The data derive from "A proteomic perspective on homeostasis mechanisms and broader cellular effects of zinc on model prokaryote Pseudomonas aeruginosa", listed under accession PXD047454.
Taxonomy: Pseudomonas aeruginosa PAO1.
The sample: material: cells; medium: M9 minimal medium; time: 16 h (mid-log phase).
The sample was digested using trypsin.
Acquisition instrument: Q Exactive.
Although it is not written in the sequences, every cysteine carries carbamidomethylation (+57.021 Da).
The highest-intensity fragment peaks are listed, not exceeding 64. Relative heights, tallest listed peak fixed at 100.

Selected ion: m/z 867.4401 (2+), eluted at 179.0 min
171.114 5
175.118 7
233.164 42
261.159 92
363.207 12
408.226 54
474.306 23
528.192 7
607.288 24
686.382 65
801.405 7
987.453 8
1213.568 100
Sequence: FLFLPEGEDPDSLVR
Chance of being right: 99%
Modified residues: none
Bond coverage: 7 of 14
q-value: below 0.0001
Protein's organism: Pseudomonas aeruginosa
Residues whose order the peaks leave open: F1-L2, P5-E8, P10-D11, S12-V14
Annotated peaks:
y11: 1213.568
b2: 261.159
y6: 686.382
b3: 408.226
a2: 233.164
y11 2+: 607.288
y4: 474.306
y7: 801.405
internal PEGED: 528.192
y1: 175.118